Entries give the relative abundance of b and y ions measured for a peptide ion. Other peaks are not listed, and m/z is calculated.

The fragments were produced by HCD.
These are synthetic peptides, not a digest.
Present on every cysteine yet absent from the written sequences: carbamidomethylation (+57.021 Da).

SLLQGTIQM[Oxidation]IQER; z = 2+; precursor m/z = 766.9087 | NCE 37
175.119	28	y1
201.123	100	b2
304.162	14	y2
314.207	17	b3
432.220	27	y3
442.266	2	b4
499.287	2	b5
545.304	23	y4
600.335	1	b6
692.340	16	y5
820.398	28	y6
933.482	13	y7
1034.530	7	y8
1091.551	31	y9
1219.610	9	y10
1332.694	1	y11

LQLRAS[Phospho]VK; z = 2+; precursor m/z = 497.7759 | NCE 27
147.113	100	y1
242.150	78	b2
246.181	44	y2
355.234	9	b3
441.234	11	y7++
511.335	21	b4
582.372	13	b5
640.318	12	y5
753.402	72	y6

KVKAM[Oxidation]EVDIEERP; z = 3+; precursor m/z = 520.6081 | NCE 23
116.071	21	y1
228.171	5	b2
322.174	11	y5++
352.194	11	b6++
401.214	26	y3
401.728	63	b7++
459.242	58	b8++
515.784	26	b9++
530.257	68	y4
580.305	16	b10++
643.341	37	y5
666.827	11	y11++
703.381	5	b6
716.361	47	y12++
722.877	21	b12++
758.368	100	y6
857.436	5	y7
917.476	11	b8